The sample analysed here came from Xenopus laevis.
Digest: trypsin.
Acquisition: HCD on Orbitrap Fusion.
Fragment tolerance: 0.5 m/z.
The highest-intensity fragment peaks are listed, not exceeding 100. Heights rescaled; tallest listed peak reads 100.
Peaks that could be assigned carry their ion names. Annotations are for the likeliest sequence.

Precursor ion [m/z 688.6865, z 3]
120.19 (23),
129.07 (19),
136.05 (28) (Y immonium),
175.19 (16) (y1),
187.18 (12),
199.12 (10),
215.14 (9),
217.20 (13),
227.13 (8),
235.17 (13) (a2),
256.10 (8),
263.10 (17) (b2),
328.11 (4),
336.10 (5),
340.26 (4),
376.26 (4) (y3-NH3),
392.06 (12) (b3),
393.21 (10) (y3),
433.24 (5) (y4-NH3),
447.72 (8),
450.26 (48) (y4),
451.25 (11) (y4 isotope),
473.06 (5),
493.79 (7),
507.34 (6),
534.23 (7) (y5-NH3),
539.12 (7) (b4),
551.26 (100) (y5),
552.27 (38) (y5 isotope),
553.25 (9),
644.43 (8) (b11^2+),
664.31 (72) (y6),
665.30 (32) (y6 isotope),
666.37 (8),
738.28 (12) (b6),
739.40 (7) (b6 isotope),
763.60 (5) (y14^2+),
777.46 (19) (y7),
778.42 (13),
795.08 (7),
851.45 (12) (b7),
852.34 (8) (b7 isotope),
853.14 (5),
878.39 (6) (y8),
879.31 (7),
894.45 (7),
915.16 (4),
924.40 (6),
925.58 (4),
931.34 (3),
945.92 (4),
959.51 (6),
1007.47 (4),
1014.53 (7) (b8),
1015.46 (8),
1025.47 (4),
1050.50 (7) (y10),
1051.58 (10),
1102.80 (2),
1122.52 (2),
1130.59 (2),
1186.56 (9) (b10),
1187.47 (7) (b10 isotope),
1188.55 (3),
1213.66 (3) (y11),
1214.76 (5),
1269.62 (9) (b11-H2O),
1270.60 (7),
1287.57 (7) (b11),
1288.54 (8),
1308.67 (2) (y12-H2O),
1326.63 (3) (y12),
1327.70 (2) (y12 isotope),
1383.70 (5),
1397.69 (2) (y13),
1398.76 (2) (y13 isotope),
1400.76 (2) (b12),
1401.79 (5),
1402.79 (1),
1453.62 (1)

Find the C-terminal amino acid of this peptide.
R, that is, arginine.

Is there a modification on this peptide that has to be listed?
No.

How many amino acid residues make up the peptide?
It has 18 residues.

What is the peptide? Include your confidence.
FDEFKALYGDTLITGFAR
ID confidence: 0.99

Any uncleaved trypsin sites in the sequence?
1, after K5.

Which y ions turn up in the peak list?
y1, y3, y4, y5, y6, y7, y8, y10, y11, y12, y13 and y14.